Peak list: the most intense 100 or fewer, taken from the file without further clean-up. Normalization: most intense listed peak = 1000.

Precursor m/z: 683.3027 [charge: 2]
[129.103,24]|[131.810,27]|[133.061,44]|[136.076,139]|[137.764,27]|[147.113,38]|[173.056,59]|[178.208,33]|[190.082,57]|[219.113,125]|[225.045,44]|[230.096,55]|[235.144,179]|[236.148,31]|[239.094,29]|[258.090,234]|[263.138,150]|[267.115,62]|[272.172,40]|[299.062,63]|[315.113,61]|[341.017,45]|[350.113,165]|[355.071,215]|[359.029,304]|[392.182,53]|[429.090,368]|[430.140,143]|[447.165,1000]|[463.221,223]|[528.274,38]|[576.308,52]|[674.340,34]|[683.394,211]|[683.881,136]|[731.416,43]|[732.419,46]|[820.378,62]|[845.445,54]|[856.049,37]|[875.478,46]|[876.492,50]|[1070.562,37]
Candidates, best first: {"YVEAIEDVPC[Carbamidomethyl]GN": "confident"}
Modifications: carbamidomethylation on C10; Chemical formula: C58H88N14O22S; Calculated monoisotopic mass: 1364.5918 Da; Error: -0.7 ppm; Share of listed intensity explained: 55%; Cleavages seen: 9 of 11; Precursor neutral mass: 1364.591 Da; Peptide ends: one end was not made by the enzyme; Stretches of unproven order: Y1-V2, E6-D7
Ion assignments: y4 447.165 | internal PC[Carbamidomethyl] 258.090 | b4 463.221 | a2 235.144 | y3 350.113 | b2 263.138 | y4-NH3 430.140 | imm Y 136.076 | b7 820.378 | internal PC[Carbamidomethyl]G 315.113 | y2-NH3 173.056 | y2 190.082 | internal PC[Carbamidomethyl]-CO 230.096 | b3 392.182 | b5 576.308 | y1 133.061 | a2 13C 236.148

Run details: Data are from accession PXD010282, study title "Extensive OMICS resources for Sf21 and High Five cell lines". Species listed for the study: Spodoptera frugiperda and Trichoplusia ni. Recorded for this sample: strain: High Five; material: cells; extract: tryptic peptides, high pH reversed-phase prefractionated; method: MaxQuant Andromeda peak list, HCD FTMS. The peptides result from digestion with trypsin. Fragments with a clear isotope pattern were recalculated as singly charged ions.